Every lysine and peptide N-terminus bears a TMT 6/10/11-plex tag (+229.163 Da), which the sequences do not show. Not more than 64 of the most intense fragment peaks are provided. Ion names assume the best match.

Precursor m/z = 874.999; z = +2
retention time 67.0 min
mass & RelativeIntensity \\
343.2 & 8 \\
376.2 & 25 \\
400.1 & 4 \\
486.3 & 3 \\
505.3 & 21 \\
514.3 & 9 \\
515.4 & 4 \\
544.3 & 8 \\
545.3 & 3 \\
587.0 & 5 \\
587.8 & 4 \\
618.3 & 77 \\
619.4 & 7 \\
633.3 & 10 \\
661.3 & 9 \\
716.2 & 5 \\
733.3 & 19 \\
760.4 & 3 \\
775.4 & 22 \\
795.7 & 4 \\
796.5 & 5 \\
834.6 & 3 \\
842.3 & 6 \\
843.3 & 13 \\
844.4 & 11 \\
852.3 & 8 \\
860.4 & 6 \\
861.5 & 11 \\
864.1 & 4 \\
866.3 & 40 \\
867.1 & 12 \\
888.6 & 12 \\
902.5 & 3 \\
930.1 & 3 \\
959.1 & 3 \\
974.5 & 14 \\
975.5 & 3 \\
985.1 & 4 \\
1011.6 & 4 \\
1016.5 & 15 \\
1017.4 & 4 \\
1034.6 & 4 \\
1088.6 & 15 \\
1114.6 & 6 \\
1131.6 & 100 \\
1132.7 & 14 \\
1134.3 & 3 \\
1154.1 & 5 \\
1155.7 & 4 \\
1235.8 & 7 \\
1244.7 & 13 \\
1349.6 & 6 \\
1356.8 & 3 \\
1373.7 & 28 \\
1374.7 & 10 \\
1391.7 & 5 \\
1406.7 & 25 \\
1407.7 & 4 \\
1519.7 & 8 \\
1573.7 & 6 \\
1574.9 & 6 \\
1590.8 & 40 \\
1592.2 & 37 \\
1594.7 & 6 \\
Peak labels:
- 376.2: y(1)
- 505.3: y(2)
- 618.3: y(3)
- 733.3: y(4)
- 861.5: y(5)
- 974.5: y(6)
- 1088.6: y(7)
- 1349.6: y(9)
- 1406.7: y(10)
- 343.2: b(1)
- 514.3: b(3)
- 661.3: b(4)
- 775.4: b(5)
- 888.6: b(6)
- 1016.5: b(7)
- 1131.6: b(8)
- 1244.7: b(9)
- 1373.7: b(10)
- 1114.6: b(8)-NH3
- 486.3: a(3)
- 633.3: a(4)
- 860.4: a(6)
- 866.3: precursor-H2O++
- 515.4: b(3) isotope
- 619.4: y(3) isotope
- 975.5: y(6) isotope
- 1017.4: b(7) isotope
- 1132.7: b(8) isotope
- 1374.7: b(10) isotope
- 1407.7: y(10) isotope
Proposed peptide: LGNFNLQDIEK
Estimated probability: 99%
Monoisotopic mass: 1747.9874 Da; Protein: Terminal uridylyltransferase 7 (TUT7, Q5VYS8); Position in protein: 494-504; Organism: Homo sapiens

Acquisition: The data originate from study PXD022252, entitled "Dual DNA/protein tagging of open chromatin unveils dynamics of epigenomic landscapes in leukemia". The sample is from Homo sapiens. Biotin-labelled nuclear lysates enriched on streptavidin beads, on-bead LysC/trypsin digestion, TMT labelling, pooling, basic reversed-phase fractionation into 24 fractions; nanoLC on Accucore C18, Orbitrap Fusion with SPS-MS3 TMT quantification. Enzymatic digestion was performed using trypsin. Instrument: LTQ Orbitrap (fragmentation by CID). Fragment masses are of low resolution, good to about 0.5 m/z.